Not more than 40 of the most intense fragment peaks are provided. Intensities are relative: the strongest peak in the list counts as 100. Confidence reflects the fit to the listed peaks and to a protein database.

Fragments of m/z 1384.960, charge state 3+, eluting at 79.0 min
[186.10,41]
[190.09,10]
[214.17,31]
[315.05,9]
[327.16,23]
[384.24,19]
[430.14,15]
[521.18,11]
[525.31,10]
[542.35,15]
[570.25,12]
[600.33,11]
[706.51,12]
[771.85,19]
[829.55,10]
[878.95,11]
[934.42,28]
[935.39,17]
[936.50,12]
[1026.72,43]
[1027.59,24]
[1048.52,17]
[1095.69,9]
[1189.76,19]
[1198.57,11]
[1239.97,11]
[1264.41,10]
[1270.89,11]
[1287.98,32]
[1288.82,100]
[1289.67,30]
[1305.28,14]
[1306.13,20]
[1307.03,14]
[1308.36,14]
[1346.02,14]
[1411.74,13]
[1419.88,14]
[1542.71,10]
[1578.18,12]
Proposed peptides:
#1 NVLGWQDANSTEFDPTTSHPVVVDMPEHNPGQMGGTMR with an M+1 precursor	leaning, 70%
#2 anything else	doubtful, 30%
Observed mass: 4151.858 Da (M+1 peak)
Annotation:
[186.10,41] "a2"
[190.09,10] "?"
[214.17,31] "b2"
[315.05,9] "?"
[327.16,23] "b3"
[384.24,19] "b4"
[430.14,15] "?"
[521.18,11] "y5"
[525.31,10] "?"
[542.35,15] "a5"
[570.25,12] "b5"
[600.33,11] "?"
[706.51,12] "y13^2+"
[771.85,19] "y14^2+"
[829.55,10] "y15^2+"
[878.95,11] "y16^2+"
[934.42,28] "y9"
[935.39,17] "y9 13C"
[936.50,12] "?"
[1026.72,43] "y19^2+"
[1027.59,24] "?"
[1048.52,17] "y10"
[1095.69,9] "?"
[1189.76,19] "?"
[1198.57,11] "b22^2+"
[1239.97,11] "?"
[1264.41,10] "?"
[1270.89,11] "?"
[1287.98,32] "y24^2+"
[1288.82,100] "?"
[1289.67,30] "?"
[1305.28,14] "?"
[1306.13,20] "?"
[1307.03,14] "?"
[1308.36,14] "?"
[1346.02,14] "y25^2+"
[1411.74,13] "y13"
[1419.88,14] "b26^2+"
[1542.71,10] "y14"
[1578.18,12] "y29^2+"

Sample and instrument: Sample species: Homo sapiens. The study asks which proteins associate with the CTP synthetase CTPS1. GFP-tagged CTPS1 or GFP alone was stably expressed in CTPS1-knockout HEK293T cells and pulled down with anti-GFP beads for interactor identification by LC-MS/MS, with four independent samples per bait. Sample conditions: strain: HEK293T; material: cells; extract: GFP-Trap immunoprecipitate, on-bead tryptic digest. Cleaved with trypsin. MS2 spectra: HCD, acquired on Orbitrap Fusion. Fragment tolerance: 0.5 m/z.